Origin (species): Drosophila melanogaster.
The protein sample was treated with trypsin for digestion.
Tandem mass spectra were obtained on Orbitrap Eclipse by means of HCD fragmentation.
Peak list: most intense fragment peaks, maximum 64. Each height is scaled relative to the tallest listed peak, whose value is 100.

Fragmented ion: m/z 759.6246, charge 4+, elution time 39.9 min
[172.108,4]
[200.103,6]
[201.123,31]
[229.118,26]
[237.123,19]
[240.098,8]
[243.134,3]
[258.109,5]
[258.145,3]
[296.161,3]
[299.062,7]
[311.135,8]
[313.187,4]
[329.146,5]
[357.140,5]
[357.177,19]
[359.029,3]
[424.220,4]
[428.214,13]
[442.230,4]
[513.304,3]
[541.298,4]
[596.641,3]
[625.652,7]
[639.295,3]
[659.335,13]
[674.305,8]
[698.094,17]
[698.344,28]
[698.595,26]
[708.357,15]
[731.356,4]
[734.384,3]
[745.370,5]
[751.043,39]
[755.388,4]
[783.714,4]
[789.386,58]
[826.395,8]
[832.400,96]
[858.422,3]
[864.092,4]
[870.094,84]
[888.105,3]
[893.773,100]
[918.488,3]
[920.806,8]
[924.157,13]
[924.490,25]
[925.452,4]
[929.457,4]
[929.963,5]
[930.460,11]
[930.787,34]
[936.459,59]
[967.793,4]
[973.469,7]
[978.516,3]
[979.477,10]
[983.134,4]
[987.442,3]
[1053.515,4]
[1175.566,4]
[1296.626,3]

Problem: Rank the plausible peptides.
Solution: VEQALEDQFTSGRILAC(cam)ISSRPGQC(cam)GR
Confidence: near certain

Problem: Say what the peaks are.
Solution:
int. QA-28 172.108
int. QA 200.103
a2 201.123
b2 229.118
int. EQ-18 240.098
int. LE 243.134
int. EQ 258.109
int. QAL 313.187
y6-17^2 329.146
b3 357.177
b4 428.214
int. EQAL 442.230
a5 513.304
b5 541.298
y16^3 596.641
y17^3 625.652
y11^2 639.295
y18^3 659.335
y6 674.305
y19^3 708.357
b13^2 731.356
y20^3 751.043
y21^3 789.386
y22^3 832.400
y23^3 870.094
y24^3 893.773
y17-17^2 929.457
y17-17^2 iso1 929.963
y17-17^2 iso2 930.460
y25^3 936.459
y26^3 979.477
y9-17 987.442
y19-17^2 1053.515

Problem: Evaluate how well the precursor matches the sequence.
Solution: -0.7 ppm, based on a calculated m/z of 759.6251.

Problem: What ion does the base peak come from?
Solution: The ion at m/z 893.773 is y24^3, corresponding to the last 24 residues (ALEDQFTSGRILACISSRPGQCGR), charge 3+.

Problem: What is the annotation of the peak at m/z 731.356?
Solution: The ion at m/z 731.356 is b13^2, corresponding to the first 13 residues (VEQALEDQFTSGR), charge 2+.